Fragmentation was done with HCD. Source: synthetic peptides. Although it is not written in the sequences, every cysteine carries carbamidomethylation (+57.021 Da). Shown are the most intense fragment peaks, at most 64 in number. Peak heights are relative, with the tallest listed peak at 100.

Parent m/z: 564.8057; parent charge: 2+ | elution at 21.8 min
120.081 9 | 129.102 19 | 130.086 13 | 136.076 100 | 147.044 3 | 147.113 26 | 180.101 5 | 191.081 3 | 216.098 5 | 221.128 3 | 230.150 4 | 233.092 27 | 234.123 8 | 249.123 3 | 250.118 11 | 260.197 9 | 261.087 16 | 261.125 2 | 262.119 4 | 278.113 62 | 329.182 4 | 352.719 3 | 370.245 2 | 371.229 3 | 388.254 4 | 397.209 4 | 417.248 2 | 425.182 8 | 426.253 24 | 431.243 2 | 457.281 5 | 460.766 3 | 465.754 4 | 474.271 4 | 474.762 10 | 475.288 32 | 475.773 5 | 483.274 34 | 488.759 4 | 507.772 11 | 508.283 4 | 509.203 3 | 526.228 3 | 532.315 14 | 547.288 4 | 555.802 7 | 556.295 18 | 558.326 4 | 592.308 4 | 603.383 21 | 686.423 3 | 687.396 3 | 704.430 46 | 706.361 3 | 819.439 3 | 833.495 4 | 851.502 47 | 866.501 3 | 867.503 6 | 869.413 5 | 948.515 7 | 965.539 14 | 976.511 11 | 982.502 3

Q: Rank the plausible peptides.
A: YNFTKSQIK
Reliability: almost certain
Runners-up: n/a

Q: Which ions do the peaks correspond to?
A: 120.08 [F immonium], 129.10 [y1-H2O+], 130.09 [y1-NH3+], 136.08 [Y immonium], 147.11 [y1+], 216.10 [SQ internal], 221.13 [FT-CO internal], 230.15 [TK internal], 234.12 [NF-CO internal], 249.12 [FT internal], 250.12 [a2+], 260.20 [y2+], 261.09 [b2-NH3+], 262.12 [NF internal], 278.11 [b2+], 329.18 [SQI internal], 352.72 [y6++], 370.25 [y3-H2O+], 371.23 [y3-NH3+], 388.25 [y3+], 417.25 [y7-H2O++], 425.18 [b3+], 426.25 [y7++], 457.28 [y4-H2O+], 474.27 [y8-H2O++], 474.76 [y8-NH3++], 475.29 [y4+], 483.27 [y8++], 509.20 [b4-NH3+], 526.23 [b4+], 555.80 [p-H2O++], 556.30 [p-NH3++], 603.38 [y5+], 686.42 [y6-H2O+], 704.43 [y6+], 833.50 [y7-H2O+], 851.50 [y7+], 869.41 [b7+], 948.52 [y8-NH3+], 965.54 [y8+], 982.50 [b8+]

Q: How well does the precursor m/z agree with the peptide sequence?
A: The m/z should be 564.8060 in theory, so the error is -0.6 ppm.

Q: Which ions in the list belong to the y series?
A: y1, y2, y3, y4, y5, y6, y7 and y8.